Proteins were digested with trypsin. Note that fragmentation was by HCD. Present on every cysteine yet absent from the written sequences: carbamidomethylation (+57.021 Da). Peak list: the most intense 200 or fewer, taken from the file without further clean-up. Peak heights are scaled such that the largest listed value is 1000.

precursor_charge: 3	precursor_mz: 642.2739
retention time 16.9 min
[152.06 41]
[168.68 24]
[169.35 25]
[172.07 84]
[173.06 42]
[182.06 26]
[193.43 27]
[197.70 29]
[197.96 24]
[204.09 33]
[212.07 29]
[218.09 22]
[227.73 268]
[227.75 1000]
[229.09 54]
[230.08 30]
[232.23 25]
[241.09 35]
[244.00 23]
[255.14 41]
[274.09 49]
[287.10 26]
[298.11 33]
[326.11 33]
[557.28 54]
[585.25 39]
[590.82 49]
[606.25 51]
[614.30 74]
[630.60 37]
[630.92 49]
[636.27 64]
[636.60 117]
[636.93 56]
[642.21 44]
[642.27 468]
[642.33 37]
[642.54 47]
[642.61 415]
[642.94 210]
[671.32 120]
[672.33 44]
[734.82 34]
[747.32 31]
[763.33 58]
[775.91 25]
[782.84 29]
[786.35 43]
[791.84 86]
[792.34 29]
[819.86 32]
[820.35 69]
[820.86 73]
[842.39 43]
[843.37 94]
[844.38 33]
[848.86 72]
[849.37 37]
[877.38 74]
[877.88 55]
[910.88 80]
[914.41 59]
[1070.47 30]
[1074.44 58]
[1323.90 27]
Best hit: NGGGGGGSGLHCAGN(+0.98)GGGGGGGPR
Confidence: almost certain, 99%
Competing matches: -
Mass error: +0.4 ppm; Intensity explained: 55%; Bonds covered: 14 of 23
Matched peaks: parent³⁺ (642.27), parent³⁺ M+1 (642.61), parent³⁺ M+2 (642.94), y9 (671.32), parent-NH3³⁺ (636.60), y11 (843.37), y19²⁺ (791.84), b2 (172.07), y8 (614.30), y22²⁺ (877.38), y20²⁺ M+1 (820.86), y21²⁺ (848.86), y20²⁺ (820.35), parent-H2O³⁺ (636.27), y12 (914.41), y18²⁺ (763.33), y13 (1074.44), parent-NH3³⁺ M+1 (636.93), y22²⁺ M+1 (877.88), y7 (557.28), b3 (229.09), y14²⁺ (606.25), y10 (786.35), y2-NH3 (255.14), y22³⁺ (585.25), y21²⁺ M+1 (849.37), y17²⁺ (734.82), b5-NH3 (326.11), y11 M+1 (844.38), internal GN(+0.98)G (230.08), b3-NH3 (212.07), y19²⁺ M+1 (792.34), y19-H2O²⁺ (782.84), internal GN(+0.98)GG (287.10)